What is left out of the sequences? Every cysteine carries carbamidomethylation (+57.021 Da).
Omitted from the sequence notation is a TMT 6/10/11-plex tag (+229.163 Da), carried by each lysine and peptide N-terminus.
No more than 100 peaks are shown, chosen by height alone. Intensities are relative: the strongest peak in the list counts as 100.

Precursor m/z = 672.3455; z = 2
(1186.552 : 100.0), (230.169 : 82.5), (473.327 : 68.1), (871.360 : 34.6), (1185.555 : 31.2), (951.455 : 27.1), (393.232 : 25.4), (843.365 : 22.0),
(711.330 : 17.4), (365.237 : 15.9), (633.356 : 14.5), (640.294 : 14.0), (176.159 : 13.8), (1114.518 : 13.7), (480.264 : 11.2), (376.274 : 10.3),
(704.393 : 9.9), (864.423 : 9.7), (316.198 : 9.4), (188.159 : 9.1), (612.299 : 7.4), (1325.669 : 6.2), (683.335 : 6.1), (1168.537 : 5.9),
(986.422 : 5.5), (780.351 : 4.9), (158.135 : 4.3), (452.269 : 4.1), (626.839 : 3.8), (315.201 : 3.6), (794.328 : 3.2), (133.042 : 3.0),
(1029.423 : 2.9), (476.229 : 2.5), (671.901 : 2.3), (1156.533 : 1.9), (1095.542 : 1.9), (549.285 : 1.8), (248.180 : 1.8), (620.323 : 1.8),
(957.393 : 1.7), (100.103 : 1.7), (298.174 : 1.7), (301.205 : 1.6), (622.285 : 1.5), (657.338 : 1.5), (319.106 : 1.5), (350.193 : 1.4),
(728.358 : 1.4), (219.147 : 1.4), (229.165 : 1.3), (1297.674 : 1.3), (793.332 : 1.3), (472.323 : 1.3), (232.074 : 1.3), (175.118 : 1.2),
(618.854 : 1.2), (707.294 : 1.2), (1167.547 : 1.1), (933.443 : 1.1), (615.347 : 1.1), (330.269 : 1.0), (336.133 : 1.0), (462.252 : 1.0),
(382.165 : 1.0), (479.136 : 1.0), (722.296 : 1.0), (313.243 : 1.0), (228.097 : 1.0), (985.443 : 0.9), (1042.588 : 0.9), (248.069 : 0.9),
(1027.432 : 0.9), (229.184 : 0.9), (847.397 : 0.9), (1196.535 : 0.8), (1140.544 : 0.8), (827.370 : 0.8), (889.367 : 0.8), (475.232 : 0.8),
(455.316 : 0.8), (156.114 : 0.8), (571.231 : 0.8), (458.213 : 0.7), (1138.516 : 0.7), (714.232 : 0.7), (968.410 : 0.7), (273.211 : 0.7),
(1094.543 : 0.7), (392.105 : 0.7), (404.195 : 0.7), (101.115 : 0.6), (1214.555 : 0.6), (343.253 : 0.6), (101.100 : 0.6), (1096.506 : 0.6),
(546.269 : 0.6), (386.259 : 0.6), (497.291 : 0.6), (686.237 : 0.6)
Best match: YSCACPK, confident
Chemical formula: C52[13C]8H96N12[15N]2O16S2
Calculated mass: 1342.6779 Da
Precursor error: -1.1 ppm
Backbone bonds with an ion: 6 of 6
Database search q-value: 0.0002
Species: Nematostella vectensis
Neutral mass: 1342.676 Da
Assignments: 133.042 = imm. C(cam) | 230.169 = whole tag | 232.074 = int(CA) | 248.069 = int(SC) | 319.106 = int(SCA) | 365.237 = a1 | 376.274 = y1 | 392.105 = int(CAC) | 393.232 = b1 | 452.269 = a2 | 455.316 = y2-H2O | 462.252 = b2-H2O | 473.327 = y2 | 476.229 = y6++ | 479.136 = int(SCAC) | 480.264 = b2 | 612.299 = a3 | 615.347 = y3-H2O | 622.285 = b3-H2O | 633.356 = y3 | 640.294 = b3 | 683.335 = a4 | 704.393 = y4 | 711.330 = b4 | 843.365 = a5 | 847.397 = y5-NH3 | 864.423 = y5 | 871.360 = b5 | 933.443 = y6-H2O | 951.455 = y6 | 968.410 = b6

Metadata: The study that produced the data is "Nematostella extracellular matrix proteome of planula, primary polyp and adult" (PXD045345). This one is from Nematostella vectensis. Sample conditions: material: decellularized mesoglea (extracellular matrix). The enzyme used for digestion was trypsin. Mass spectrometer used: Q Exactive.